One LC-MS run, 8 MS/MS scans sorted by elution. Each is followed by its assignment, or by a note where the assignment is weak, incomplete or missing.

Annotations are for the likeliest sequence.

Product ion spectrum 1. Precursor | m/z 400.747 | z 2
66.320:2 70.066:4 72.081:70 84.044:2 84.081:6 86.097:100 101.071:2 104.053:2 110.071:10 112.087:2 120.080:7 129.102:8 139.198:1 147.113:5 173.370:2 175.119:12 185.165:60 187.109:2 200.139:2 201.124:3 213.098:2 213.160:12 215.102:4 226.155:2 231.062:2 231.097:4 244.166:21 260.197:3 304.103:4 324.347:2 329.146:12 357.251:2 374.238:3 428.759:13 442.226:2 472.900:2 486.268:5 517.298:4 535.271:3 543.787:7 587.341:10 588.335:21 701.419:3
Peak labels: {"147.113": "y1", "260.197": "y2", "374.238": "y3", "517.298": "y4", "588.335": "y5", "701.419": "y6", "213.160": "b2", "129.102": "y1-H2O", "185.165": "a2", "187.109": "AE(+14.02)-CO internal", "215.102": "AE(+14.02) internal", "329.146": "AE(+14.02)N internal", "72.081": "Imm-V", "84.081": "Imm-K-NH3", "86.097": "Imm-L/I"}
Candidate sequences:
- VLAE(+14.02)NLK (prob. 75%)
- other (prob. 25%)
Observed mass: 799.479 Da

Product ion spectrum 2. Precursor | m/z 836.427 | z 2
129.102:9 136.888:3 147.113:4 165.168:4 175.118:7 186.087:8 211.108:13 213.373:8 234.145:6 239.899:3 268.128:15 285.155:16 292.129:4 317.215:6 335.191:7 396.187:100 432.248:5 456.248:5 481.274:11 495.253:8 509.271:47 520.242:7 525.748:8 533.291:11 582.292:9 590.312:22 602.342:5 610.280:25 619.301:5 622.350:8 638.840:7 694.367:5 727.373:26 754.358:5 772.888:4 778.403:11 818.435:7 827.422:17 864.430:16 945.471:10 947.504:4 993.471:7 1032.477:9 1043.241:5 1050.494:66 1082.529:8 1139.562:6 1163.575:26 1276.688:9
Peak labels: {"147.113": "y1", "234.145": "y2", "335.191": "y3", "533.291": "y5", "590.312": "y6", "727.373": "y7", "864.430": "y8", "993.471": "y9", "1050.494": "y10", "525.748": "y10++", "1163.575": "y11", "582.292": "y11++", "638.840": "y12++", "211.108": "b2", "268.128": "b3", "396.187": "b4", "509.271": "b5", "622.350": "b6", "945.471": "b9", "1082.529": "b10", "1139.562": "b11", "129.102": "y1-H2O", "1032.477": "y10-H2O", "754.358": "b15-H2O++", "481.274": "a5", "827.422": "p-H2O++", "186.087": "GQ internal"}
Candidate sequences:
- IN(-17.03)GQLIGEHHGPTTSK (prob. 65%)
- INGQ(-17.03)LIGEHHGPTTSK (prob. 5%)
- other (prob. 30%)
The site of the modification is ambiguous.
Observed mass: 1670.839 Da

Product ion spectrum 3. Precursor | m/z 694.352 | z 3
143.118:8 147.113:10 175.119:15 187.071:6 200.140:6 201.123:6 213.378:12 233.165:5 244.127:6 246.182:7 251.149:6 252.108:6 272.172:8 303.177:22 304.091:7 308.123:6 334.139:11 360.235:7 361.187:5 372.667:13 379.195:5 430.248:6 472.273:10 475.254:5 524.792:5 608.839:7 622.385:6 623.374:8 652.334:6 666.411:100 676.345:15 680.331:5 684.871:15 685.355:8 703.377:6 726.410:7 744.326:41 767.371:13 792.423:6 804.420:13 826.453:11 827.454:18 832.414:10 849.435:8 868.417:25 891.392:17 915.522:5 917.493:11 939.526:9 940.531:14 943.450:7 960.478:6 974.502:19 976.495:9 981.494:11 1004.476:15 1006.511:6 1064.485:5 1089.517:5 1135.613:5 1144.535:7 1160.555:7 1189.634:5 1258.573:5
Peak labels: {"175.119": "y1", "303.177": "y2", "744.326": "y6", "372.667": "y6++", "891.392": "y7", "1004.476": "y8", "1160.555": "y10", "200.140": "b2", "792.423": "b7", "430.248": "b4-H2O", "960.478": "b9-NH3"}
Candidate sequences:
- KATFTDKQGVLFPDNDQR selected as M+1 (prob. 90%)
- KATFTDKQ(+0.98)GVLFPDNDQR (prob. 10%)
The 1 Da shift has two readings: isotope or deamidation.
Calculated mass: 2079.0385 Da
Observed mass: 2080.034 Da (M+1 peak)

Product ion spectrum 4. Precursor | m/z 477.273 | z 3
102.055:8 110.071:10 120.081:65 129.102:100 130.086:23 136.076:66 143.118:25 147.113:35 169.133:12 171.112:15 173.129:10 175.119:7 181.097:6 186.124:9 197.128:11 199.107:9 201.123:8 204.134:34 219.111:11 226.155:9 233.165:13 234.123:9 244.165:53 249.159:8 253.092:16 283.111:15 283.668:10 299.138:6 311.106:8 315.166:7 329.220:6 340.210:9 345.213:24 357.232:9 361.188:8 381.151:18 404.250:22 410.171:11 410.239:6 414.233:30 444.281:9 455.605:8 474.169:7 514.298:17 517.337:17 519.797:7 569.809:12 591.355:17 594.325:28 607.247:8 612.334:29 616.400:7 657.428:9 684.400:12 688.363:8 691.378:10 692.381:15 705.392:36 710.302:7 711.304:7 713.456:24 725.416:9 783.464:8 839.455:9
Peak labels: {"147.113": "y1", "204.134": "y2", "404.250": "y4", "517.337": "y5", "616.400": "y6", "713.456": "y7", "357.232": "y7++", "311.106": "b2", "474.169": "b3", "129.102": "y1-H2O", "130.086": "y1-NH3", "186.124": "y2-H2O", "410.171": "b3-CH4SO", "283.111": "a2", "136.076": "Imm-Y"}
Candidate sequences:
- M(+15.99)YYIKPVISIGK selected as M+2 (prob. 99%)
Calculated mass: 1426.7894 Da
Observed mass: 1428.797 Da (M+2 peak)

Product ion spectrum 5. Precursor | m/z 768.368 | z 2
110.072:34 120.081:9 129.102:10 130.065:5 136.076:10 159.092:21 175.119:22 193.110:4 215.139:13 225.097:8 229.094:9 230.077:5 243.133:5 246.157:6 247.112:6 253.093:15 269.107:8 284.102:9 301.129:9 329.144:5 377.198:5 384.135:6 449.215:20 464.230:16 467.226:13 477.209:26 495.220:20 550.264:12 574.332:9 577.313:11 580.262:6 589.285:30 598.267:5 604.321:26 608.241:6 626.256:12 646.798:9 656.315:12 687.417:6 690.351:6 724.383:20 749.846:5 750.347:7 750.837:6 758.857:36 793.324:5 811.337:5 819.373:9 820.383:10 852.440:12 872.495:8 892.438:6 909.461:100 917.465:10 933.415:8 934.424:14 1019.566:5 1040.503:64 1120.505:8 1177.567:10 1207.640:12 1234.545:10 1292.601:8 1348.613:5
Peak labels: {"175.119": "y1", "246.157": "y2", "464.230": "y4", "577.313": "y5", "724.383": "y6", "852.440": "y7", "909.461": "y8", "1040.503": "y9", "1177.567": "y10", "589.285": "y10++", "646.798": "y11++", "243.133": "b2", "495.220": "b4", "626.256": "b5", "811.337": "b7", "892.438": "y8-NH3", "477.209": "b4-H2O", "793.324": "b7-H2O", "215.139": "a2", "467.226": "a4", "598.267": "a5", "758.857": "p-H2O++", "225.097": "DH-CO internal", "253.093": "DH internal", "269.107": "HM internal", "384.135": "DHM internal", "110.072": "Imm-H", "120.081": "Imm-F"}
Candidate sequences:
- ELDHMGQFLAM(+15.99)AR selected as M+1 (prob. 99%)
Calculated mass: 1533.7068 Da
Observed mass: 1534.721 Da (M+1 peak)

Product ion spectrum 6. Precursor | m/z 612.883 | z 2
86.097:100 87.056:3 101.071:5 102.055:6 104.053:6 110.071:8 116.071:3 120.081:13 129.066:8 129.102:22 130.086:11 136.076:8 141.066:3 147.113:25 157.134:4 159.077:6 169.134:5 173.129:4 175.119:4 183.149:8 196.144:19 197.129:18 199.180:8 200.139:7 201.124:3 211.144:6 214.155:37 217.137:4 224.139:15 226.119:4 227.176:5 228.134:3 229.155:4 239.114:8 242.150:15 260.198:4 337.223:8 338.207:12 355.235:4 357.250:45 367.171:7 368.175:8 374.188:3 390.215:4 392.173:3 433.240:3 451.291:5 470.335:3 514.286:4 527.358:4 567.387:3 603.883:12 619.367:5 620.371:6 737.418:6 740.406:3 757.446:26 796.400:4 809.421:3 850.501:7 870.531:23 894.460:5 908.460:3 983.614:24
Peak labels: {"147.113": "y1", "260.198": "y2", "357.250": "y3", "470.335": "y4", "527.358": "y5", "757.446": "y7", "870.531": "y8", "983.614": "y9", "242.150": "b2", "355.235": "b3", "129.102": "y1-H2O", "130.086": "y1-NH3", "224.139": "b2-H2O", "337.223": "b3-H2O", "338.207": "b3-NH3", "451.291": "b4-NH3", "737.418": "b7-H2O", "850.501": "b8-H2O", "101.071": "a1", "214.155": "a2", "183.149": "LP-CO internal", "199.180": "II-CO internal", "211.144": "LP internal", "227.176": "II internal", "86.097": "Imm-L/I"}
Candidate sequences:
- QIILE(+14.02)SGLPIK (prob. 90%)
Calculated mass: 1223.7489 Da
Observed mass: 1223.751 Da

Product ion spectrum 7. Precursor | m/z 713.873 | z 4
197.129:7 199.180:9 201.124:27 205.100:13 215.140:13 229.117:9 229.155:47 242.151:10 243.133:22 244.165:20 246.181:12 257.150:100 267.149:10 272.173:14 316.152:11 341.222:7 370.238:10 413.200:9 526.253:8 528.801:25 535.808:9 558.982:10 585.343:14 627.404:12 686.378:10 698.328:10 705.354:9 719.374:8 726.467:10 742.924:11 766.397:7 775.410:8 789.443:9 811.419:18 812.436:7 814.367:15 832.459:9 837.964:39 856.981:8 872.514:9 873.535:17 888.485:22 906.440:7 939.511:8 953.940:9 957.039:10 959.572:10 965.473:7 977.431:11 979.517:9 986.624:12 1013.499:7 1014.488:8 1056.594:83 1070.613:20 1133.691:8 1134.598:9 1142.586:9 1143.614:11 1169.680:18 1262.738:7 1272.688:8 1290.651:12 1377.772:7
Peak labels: {"272.173": "y2", "627.404": "y5", "726.467": "y6", "873.535": "y7", "986.624": "y8", "1133.691": "y9", "1262.738": "y10", "1377.772": "y11", "789.443": "y13++", "837.964": "y14++", "558.982": "y14+++", "888.485": "y15++", "814.367": "b8", "977.431": "b9", "1290.651": "b23++", "316.152": "SLD internal"}
Candidate sequences:
- EKAANNADYVTPSLDEFLFVNKLPR selected as M+1 (prob. 99%)
Calculated mass: 2850.4552 Da
Observed mass: 2851.463 Da (M+1 peak)

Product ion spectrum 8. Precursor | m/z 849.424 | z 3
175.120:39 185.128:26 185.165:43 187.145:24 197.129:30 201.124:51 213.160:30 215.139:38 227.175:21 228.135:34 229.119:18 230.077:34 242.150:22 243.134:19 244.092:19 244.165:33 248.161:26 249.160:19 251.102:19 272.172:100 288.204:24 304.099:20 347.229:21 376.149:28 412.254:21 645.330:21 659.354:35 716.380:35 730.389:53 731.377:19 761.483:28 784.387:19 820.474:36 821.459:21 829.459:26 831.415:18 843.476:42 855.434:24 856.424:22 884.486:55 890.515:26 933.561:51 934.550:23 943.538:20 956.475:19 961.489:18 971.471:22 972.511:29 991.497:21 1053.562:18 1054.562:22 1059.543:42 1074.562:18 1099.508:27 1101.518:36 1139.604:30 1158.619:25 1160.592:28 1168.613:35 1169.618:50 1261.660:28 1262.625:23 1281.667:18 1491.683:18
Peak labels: {"175.120": "y1", "288.204": "y2", "659.354": "y5", "730.389": "y6", "843.476": "y7", "972.511": "y8", "1059.543": "y9", "1160.592": "y10", "1261.660": "y11", "213.160": "b2", "991.497": "b9", "185.165": "a2"}
Candidate sequences:
- LVTDAITNYFFTTSEIANE(+14.02)NLR (prob. 65%)
- LVTDAITNYFFTTSE(+14.02)IANENLR (prob. 15%)
- other (prob. 20%)
The site of the modification is ambiguous.
Observed mass: 2545.250 Da

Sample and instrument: Sample from Maribacter sp. MAR_2009_72. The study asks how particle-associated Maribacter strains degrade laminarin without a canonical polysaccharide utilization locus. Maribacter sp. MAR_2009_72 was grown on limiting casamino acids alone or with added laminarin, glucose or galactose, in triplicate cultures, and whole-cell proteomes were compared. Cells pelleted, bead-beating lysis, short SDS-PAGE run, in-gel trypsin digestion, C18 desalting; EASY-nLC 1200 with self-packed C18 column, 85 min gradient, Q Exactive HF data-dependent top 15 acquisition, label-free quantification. Experimental condition: strain: MAR_2009_72 (DSM 29384); material: cells; medium: HaHa_100V with 0.3 g/L casamino acids; treatment: galactose; dose: 2 g/L; time: harvest at OD600 0.25. The proteins underwent trypsin digestion. The fragmentation method was HCD, and the measurements were made on Q Exactive HF.